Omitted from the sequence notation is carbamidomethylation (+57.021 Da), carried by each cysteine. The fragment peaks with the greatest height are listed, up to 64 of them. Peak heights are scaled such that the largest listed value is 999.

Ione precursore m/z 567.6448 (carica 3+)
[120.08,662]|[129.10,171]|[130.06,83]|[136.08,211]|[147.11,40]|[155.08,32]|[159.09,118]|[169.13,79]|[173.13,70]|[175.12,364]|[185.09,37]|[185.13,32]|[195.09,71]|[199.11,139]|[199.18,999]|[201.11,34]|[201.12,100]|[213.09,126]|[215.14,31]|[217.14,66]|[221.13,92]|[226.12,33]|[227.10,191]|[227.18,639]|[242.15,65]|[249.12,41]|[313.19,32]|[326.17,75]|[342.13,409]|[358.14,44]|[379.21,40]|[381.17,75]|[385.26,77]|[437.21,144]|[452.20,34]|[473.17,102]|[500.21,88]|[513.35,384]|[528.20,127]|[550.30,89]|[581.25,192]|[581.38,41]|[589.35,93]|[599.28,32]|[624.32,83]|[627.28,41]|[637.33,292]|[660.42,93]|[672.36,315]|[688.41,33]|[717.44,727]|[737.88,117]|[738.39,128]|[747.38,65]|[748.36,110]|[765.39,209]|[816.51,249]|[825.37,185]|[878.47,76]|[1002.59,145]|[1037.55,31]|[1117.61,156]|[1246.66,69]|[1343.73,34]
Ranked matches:
1. LLMPEDWVGFPLRK	99%
Elemental formula: C81H125N19O19S
Monoisotopic mass: 1699.9120 Da
Precursor error: +0.3 ppm
Fragment assignments: 147.11 (y1), 513.35 (y4), 660.42 (y5), 717.44 (y6), 816.51 (y7), 1002.59 (y8), 1117.61 (y9), 1246.66 (y10), 672.36 (y11++), 737.88 (y12++), 227.18 (b2), 129.10 (y1-H2O), 199.18 (a2), 199.11 (int PE-CO), 227.10 (int PE), 342.13 (int PED), 358.14 (int MPE), 473.17 (int MPED), 627.28 (int PEDWV), 120.08 (imm(F)), 159.09 (imm(W))

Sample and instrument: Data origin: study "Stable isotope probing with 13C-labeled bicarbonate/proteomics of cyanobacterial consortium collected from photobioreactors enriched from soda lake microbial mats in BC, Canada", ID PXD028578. organism=Phormidium sp. OSCR. Recorded for this sample: material: cell pellet; treatment: 13C-bicarbonate (2% 13C); setting: stirred photobioreactor, 16:8 h light:dark. Proteolysis: trypsin. Recorded with HCD fragmentation (instrument: Q Exactive).